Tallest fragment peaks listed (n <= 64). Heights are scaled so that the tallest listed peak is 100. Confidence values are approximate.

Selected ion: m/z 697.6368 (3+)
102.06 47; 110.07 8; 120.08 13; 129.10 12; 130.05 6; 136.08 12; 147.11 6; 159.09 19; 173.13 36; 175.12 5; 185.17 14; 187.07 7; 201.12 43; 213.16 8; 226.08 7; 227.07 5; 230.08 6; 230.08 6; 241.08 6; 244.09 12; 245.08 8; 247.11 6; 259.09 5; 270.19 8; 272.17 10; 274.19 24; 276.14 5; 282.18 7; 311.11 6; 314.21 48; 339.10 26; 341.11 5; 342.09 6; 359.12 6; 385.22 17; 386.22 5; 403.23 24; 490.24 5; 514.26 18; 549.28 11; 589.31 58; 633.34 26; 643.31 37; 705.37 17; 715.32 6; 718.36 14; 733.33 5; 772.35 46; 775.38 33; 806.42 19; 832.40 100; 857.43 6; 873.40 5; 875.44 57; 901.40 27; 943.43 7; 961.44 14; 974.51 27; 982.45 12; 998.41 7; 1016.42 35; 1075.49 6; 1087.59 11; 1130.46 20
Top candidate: RLDEEEEDNEGGEWERV (0.99)
Modified residues: none | Chemical formula: C85H127N25O37 | Monoisotopic mass: 2089.8825 Da | Mass error: +2.9 ppm | Share of listed intensity explained: 56% | Cleavages seen: 14 of 16 | Source protein: Eukaryotic translation initiation factor 3 subunit C (EIF3C, Q99613) | Protein positions: 288-304 | Measured neutral mass: 2089.889 Da
Peak assignments:
imm(E) 102.06
imm(W) 159.09
int(EG) 187.07
int(NE-H2O) 226.08
int(DE-H2O) 227.07
int(DN) 230.08
int(EE-H2O) 241.08
int(NE) 244.09
int(DE) 245.08
int(EE) 259.09
b2 270.19
y2 274.19
int(EDN-H2O) 341.11
int(EDN) 359.12
b3 385.22
y3 403.23
b4 514.26
y4 589.31
b5 643.31
y5 718.36
b6 772.35
y6 775.38
y7 832.40
a7 873.40
b7 901.40
y8-H2O 943.43
y8 961.44
b8-H2O 998.41
b8 1016.42
y9 1075.49
b9 1130.46

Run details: Species of origin: Homo sapiens. Sample conditions: clinical group: histologically normal; time: adult; material: B cells; extract: basic reversed-phase peptide fractionation; method: basic reversed-phase fractionation, LTQ Orbitrap Velos; fraction: 10. The technique used to fragment the peptides was HCD.